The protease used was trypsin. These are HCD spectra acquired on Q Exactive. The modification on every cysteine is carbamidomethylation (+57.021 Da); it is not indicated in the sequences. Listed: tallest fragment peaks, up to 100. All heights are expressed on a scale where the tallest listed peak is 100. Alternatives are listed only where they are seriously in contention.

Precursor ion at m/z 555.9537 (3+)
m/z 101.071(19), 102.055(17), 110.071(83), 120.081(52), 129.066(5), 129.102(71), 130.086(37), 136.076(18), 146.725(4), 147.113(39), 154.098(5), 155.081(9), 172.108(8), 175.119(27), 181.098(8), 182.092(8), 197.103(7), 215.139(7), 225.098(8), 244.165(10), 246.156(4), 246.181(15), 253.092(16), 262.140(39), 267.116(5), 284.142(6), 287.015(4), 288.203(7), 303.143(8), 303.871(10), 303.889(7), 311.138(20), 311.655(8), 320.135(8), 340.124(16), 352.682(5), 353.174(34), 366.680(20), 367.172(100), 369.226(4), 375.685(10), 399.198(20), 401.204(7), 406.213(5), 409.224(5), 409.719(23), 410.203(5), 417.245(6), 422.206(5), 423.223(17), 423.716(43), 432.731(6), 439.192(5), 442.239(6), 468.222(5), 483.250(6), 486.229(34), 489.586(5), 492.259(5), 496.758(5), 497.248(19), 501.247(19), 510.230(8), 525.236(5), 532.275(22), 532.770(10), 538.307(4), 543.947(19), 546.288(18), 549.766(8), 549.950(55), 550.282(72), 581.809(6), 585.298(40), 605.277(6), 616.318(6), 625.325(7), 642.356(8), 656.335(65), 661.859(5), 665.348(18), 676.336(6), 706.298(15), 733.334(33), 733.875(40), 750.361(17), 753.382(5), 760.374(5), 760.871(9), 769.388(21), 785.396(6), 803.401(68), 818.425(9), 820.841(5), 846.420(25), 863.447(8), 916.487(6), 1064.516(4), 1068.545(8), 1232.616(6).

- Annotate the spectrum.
  101.071: a1 | 102.055: imm E | 110.071: imm H | 120.081: imm F | 129.102: y1-H2O | 130.086: y1-NH3 | 147.113: y1 | 172.108: a2 | 182.092: b2-H2O | 197.103: internal SH-CO | 225.098: internal SH | 253.092: internal HD | 262.140: y2 | 303.143: b5-NH3²⁺ | 311.655: b5²⁺ | 320.135: b3-NH3 | 340.124: internal SHD | 366.680: b6-H2O²⁺ | 367.172: b6-NH3²⁺ | 375.685: b6²⁺ | 399.198: y3 | 423.223: b7-H2O²⁺ | 423.716: b7-NH3²⁺ | 439.192: internal VSHD | 468.222: y4-H2O | 486.229: y4 | 489.586: y12³⁺ | 496.758: b8-H2O²⁺ | 497.248: b8-NH3²⁺ | 532.275: b9-H2O²⁺ | 532.770: b9-NH3²⁺ | 549.950: precursor-H2O³⁺ | 550.282: precursor-NH3³⁺ | 581.809: b10-H2O²⁺ | 585.298: y5 | 605.277: b5-NH3 | 625.325: b11-H2O²⁺ | 656.335: y6 | 665.348: y11²⁺ | 733.334: b6-NH3 | 733.875: y12²⁺ | 750.361: b6 | 760.374: b13²⁺ | 760.871: b13²⁺+i | 769.388: y13²⁺ | 785.396: y7-H2O | 803.401: y7 | 846.420: b7-NH3 | 863.447: b7 | 916.487: y8 | 1064.516: b9-NH3

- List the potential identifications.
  {"QAHREQLFAVSHDK": "99%"}